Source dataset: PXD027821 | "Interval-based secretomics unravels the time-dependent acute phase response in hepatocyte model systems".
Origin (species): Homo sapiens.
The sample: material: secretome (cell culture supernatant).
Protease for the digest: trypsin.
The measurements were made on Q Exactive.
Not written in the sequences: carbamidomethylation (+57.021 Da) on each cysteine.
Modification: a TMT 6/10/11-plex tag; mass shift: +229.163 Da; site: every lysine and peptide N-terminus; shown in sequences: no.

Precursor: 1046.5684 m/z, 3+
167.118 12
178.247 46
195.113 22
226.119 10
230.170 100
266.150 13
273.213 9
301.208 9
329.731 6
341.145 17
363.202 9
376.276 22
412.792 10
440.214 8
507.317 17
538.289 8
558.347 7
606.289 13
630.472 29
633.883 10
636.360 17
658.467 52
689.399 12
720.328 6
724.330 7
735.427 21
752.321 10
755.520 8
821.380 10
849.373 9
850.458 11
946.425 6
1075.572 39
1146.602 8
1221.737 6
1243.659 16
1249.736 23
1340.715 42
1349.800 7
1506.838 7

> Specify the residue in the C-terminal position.
The residue is lysine (K).

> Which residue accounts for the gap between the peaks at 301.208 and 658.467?
Peak-to-peak difference 357.259; matches lysine (K) with a TMT 6/10/11-plex tag, residue mass 357.258.

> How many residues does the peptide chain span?
Its length is 24 residues.

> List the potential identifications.
AKPPPGGGEQEPPPPPAPQDVEMK, 99%

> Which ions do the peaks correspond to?
376.276 -> y1; 507.317 -> y2; 636.360 -> y3; 735.427 -> y4; 850.458 -> y5; 1075.572 -> y7; 538.289 -> y7++; 1146.602 -> y8; 1243.659 -> y9; 1340.715 -> y10; 301.208 -> b1; 658.467 -> b2; 755.520 -> b3; 1249.736 -> b9; 689.399 -> b10++; 1506.838 -> b11; 273.213 -> a1; 630.472 -> a2; 1221.737 -> a9; 167.118 -> internal PP-CO; 195.113 -> internal PP; 226.119 -> internal PQ; 266.150 -> internal PPA; 341.145 -> internal PQD; 363.202 -> internal PPPA; 440.214 -> internal PQDV; 606.289 -> internal PPAPQD; 230.170 -> intact tag

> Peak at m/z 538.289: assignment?
The peak at m/z 538.289 is y7++: the last 7 residues (PQDVEMK), charge 2+.

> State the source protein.
26S proteasome non-ATPase regulatory subunit 3 (PSMD3, O43242), residues 15 to 38.

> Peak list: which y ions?
y1, y2, y3, y4, y5, y7, y8, y9 and y10.